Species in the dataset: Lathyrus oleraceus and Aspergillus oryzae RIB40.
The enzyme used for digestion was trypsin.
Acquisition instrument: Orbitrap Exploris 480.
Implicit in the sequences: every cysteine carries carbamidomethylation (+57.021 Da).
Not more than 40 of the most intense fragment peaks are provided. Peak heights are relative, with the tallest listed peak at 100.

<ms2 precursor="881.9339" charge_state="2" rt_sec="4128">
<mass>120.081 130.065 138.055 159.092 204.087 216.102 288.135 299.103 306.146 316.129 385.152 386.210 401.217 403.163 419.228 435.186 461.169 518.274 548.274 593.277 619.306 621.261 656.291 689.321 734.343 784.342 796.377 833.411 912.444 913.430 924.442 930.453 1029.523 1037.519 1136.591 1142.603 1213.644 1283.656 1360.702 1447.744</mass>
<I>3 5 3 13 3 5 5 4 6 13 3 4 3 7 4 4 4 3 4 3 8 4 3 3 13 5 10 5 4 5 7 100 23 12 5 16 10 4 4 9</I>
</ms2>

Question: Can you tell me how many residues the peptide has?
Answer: Peptide length = 15 residues.

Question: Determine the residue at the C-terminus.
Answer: K, that is, lysine.

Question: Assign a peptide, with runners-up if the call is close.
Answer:
* WESFALVPVDTDQQK (confidence 0.99)

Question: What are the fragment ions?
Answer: {"120.081": "immonium F", "159.092": "immonium W", "288.135": "a2", "306.146": "SFA internal", "316.129": "b2", "385.152": "b3-H2O", "386.210": "y3-NH3", "403.163": "b3", "419.228": "SFAL internal", "435.186": "ESFA internal", "619.306": "y5", "621.261": "b5", "656.291": "PVDTDQ internal", "734.343": "b6", "833.411": "b7", "912.444": "b8-H2O", "913.430": "y8-NH3", "930.453": "y8", "1029.523": "b9", "1142.603": "y10", "1213.644": "y11", "1360.702": "y12", "1447.744": "y13"}